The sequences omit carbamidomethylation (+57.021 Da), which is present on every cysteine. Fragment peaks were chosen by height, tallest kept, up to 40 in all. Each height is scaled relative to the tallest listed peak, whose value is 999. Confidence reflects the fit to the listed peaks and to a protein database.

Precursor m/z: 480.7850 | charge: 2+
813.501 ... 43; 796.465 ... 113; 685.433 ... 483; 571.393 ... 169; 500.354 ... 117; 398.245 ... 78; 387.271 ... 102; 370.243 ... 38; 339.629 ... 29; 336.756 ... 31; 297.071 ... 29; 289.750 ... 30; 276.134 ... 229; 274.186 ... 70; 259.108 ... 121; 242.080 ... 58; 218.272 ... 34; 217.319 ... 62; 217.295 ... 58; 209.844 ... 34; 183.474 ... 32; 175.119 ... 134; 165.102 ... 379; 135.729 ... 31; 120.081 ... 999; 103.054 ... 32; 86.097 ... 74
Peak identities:
* 175.12 = y1
* 274.19 = y2
* 387.27 = y3
* 500.35 = y4
* 571.39 = y5
* 685.43 = y6
* 813.50 = y7
* 276.13 = b2
* 370.24 = y3-NH3
* 796.47 = y7-NH3
* 259.11 = b2-NH3
* 86.10 = imm. L/I
* 120.08 = imm. F
Proposed peptide: FQNALLVR
Reliability: 50%
Alternatives: FQNALIVR (prob. 50%)
The I/L forms fit the peaks equally well.

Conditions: The sample derives from Homo sapiens. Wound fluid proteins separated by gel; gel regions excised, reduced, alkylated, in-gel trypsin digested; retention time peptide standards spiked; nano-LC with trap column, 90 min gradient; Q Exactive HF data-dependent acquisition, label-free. Recorded for this sample: material: wound fluid; clinical group: fingertip amputation wound; treatment: silicone finger cap. Peptides were generated by digestion with trypsin. Data were collected on Q Exactive HF.